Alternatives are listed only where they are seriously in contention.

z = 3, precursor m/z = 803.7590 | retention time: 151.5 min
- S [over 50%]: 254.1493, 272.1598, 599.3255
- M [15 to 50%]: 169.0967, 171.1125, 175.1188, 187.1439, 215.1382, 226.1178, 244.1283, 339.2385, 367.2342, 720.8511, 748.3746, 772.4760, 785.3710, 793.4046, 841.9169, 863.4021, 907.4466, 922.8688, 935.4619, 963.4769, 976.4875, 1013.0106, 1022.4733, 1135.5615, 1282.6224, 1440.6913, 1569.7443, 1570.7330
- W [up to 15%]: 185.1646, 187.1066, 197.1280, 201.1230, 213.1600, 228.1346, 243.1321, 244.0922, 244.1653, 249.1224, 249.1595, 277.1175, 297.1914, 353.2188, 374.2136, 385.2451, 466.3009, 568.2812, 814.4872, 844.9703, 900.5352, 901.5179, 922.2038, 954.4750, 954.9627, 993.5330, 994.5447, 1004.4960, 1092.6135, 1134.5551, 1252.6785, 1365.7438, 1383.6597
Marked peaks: 175.1188 (y1), 374.2136 (y3), 599.3255 (y5), 793.4046 (y6), 907.4466 (y7), 1022.4733 (y8), 1135.5615 (y9), 568.2812 (y9++), 1282.6224 (y10), 1383.6597 (y11), 1440.6913 (y12), 720.8511 (y12++), 1569.7443 (y13), 785.3710 (y13++), 841.9169 (y14++), 963.4769 (y17++), 1013.0106 (y18++), 171.1125 (b2), 272.1598 (b3), 385.2451 (b4), 954.4750 (y17-H2O++), 954.9627 (y17-NH3++), 1004.4960 (y18-NH3++), 254.1493 (b3-H2O), 367.2342 (b4-H2O), 466.3009 (b5-H2O), 244.1653 (a3), 169.0967 (internal SV-H2O), 185.1646 (internal IV-CO), 187.1066 (internal SV), 187.1439 (internal LT-CO), 197.1280 (internal LT-H2O), 213.1600 (internal IV), 215.1382 (internal LT), 226.1178 (internal PQ), 243.1321 (internal LE), 244.1283 (internal VGS), 249.1224 (internal TF)
ID: GLTIVGSVLEGTFLDNH[Carbamidomethyl]PQAQR
Chance of being right: 0.90
Mods: carbamidomethylation on H17; Elemental formula: C105H169N31O34; Calculated mass: 2408.2448 Da; Cleavages seen: 16 of 21; Organism: Mus musculus; Measured neutral mass: 2408.255 Da

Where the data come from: Source organism: Mus musculus. Sample conditions: genotype: wild type. The proteins were cleaved with trypsin. Instrument: Q Exactive Plus (fragmentation by HCD).